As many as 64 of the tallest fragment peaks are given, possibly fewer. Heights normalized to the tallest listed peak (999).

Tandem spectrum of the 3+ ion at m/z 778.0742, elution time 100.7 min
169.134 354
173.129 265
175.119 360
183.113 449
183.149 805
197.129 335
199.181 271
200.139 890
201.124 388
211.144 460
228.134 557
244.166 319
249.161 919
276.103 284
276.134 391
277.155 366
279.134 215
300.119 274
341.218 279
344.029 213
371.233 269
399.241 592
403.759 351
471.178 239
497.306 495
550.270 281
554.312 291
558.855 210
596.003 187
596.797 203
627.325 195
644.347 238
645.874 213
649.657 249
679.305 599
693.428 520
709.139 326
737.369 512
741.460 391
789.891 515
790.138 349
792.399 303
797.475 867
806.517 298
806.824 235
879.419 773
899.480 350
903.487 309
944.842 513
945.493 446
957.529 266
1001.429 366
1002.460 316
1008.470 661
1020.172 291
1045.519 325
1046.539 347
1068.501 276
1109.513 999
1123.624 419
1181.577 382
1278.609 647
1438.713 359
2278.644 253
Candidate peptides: {"TAKPVPVITSEVTESLEDM(ox)IR via the M+1 peak": "very high"}
Modified residues: oxidation on M19
Theoretical neutral mass: 2330.2039 Da
Intensity explained: 29%
Protein's organism: Saccharomyces cerevisiae
Precursor neutral mass: 2331.201 Da (M+1 peak)
Stretches of unproven order: T1-V5, P6-V7, T9-E11, D18-I20
Peak annotations:
1109.513,y9
249.161,b5 2+
879.419,y7
1008.470,y8
679.305,y5
693.428,b7
497.306,b5
1123.624,b11
175.119,y1
403.759,b8 2+
1045.519,y9-CH4SO
792.399,y6
806.517,b8
550.270,y4

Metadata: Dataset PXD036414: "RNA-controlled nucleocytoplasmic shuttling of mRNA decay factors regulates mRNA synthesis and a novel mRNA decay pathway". Sample origin: Saccharomyces cerevisiae. Sample conditions: treatment: anti-FLAG pull-down (bait Xrn1-FLAG); extract: SDS-PAGE in-gel tryptic digest. The digesting enzyme was trypsin. The peptide ions were fragmented by HCD; the mass spectrometer was Q Exactive.